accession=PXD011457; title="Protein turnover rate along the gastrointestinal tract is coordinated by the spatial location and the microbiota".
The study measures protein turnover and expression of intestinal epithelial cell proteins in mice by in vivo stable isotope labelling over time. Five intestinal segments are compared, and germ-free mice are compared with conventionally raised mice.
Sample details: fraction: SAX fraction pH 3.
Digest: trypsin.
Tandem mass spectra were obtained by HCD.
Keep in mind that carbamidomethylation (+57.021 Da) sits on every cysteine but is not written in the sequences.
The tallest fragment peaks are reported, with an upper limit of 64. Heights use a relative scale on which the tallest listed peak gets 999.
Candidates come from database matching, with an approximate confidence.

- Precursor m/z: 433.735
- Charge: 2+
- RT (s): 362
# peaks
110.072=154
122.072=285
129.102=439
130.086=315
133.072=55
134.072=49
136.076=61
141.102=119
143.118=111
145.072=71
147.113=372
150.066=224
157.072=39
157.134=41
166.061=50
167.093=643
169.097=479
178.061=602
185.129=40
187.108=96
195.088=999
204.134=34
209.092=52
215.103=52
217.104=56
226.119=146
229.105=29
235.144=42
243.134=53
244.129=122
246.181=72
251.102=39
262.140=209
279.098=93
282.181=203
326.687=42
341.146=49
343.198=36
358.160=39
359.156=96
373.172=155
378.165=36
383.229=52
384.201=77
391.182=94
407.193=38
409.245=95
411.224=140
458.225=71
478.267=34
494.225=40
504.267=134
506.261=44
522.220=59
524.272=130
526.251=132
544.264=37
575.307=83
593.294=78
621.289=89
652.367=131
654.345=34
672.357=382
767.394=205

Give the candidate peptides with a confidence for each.
VDKDYVK, 99%

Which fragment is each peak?
y(1)-H2O (129.102), y(1)-NH3 (130.086), imm Y (136.076), y(1) (147.113), a(2) (187.108), b(2) (215.103), y(2) (246.181), y(5)++ (326.687), b(3) (343.198), internal DKD (359.156), internal DYV (378.165), y(6)++ (384.201), internal KDY (407.193), y(3) (409.245), b(4) (458.225), y(4)-H2O (506.261), internal DKDY (522.220), y(4) (524.272), a(5) (593.294), b(5) (621.289), y(5) (652.367), y(6) (767.394)
Probably mixed in: GHPALEDK [z=2] - b(2) (195.088), y(2) (262.140), y(3) (391.182), y(4) (504.267), y(5) (575.307), y(6) (672.357)